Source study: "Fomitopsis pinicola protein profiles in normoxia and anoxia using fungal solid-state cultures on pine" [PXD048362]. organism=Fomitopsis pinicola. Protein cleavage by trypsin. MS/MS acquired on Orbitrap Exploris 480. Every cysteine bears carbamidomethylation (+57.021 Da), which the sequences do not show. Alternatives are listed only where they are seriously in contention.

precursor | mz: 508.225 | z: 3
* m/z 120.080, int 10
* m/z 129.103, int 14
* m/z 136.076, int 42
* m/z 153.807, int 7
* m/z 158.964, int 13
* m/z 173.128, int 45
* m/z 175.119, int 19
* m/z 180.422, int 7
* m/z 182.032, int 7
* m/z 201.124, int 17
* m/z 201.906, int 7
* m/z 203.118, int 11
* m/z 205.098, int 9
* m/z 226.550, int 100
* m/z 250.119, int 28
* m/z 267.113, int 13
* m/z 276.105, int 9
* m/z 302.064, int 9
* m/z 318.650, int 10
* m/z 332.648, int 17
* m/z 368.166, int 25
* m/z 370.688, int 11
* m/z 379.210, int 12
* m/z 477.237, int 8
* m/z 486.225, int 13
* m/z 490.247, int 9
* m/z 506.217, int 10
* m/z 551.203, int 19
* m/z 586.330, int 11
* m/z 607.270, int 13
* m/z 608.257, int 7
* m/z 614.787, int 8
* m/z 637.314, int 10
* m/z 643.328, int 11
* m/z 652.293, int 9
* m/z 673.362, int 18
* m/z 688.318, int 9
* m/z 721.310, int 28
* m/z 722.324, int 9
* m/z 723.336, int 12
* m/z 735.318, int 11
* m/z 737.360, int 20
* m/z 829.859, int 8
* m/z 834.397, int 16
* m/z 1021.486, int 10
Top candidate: M[Oxidation]FAGEHINTSEDR
Reliability: firm
PTMs: oxidation on M1; Chemical formula: C62H95N19O24S; Matched intensity: 21%; Bonds covered: 8 of 12; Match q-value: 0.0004; Measured neutral mass: 1521.653 Da
Peak assignments:
120.080 immonium F
175.119 y1
267.113 a2
486.225 y8++
506.217 y4
607.270 y5
608.257 b11-H2O++
614.787 y11++
688.318 y12++
721.310 y6
834.397 y7